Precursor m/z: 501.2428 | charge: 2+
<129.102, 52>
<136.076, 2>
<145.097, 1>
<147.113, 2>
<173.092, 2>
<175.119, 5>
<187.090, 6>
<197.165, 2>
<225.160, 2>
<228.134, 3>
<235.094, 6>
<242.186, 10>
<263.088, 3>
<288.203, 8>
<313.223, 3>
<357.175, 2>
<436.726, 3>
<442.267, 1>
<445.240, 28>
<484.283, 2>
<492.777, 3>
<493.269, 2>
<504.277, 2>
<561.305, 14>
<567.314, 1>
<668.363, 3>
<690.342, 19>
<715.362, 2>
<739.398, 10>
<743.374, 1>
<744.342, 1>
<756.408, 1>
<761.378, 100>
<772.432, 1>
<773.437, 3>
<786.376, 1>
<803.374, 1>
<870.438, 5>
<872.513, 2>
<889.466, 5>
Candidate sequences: {"MMATYKEK": "90%"}
PTMs: none; Molecular formula: C43H72N10O13S2; Theoretical neutral mass: 1000.4722 Da; Error: -1.1 ppm; Explained intensity: 26%; Protein match: Succinate dehydrogenase [ubiquinone] iron-sulfur subunit, mitochondrial (Sdhb, Q9CQA3); Protein positions: 271-278; Residues the ladder does not order: Y5-E7
Peak labels: y1+ at 147.113; y4+ at 567.314; y5+ at 668.363; y6+ at 739.398; y7+ at 870.438; b2+ at 263.088; y1-H2O+ at 129.102; a2+ at 235.094; Y immonium at 136.076
Apparently also in the isolation window: LKAEGSEIR (2+), giving y1+ at 175.119; b2+ at 242.186; y2+ at 288.203; b3+ at 313.223; b4+ at 442.267; y4+ at 504.277; y6+ at 690.342; b7+ at 715.362; y7+ at 761.378

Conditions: Sampled organism(s): Mus musculus. The peptides come from proteins digested with trypsin. Instrument: Orbitrap Fusion Lumos (fragmentation by HCD).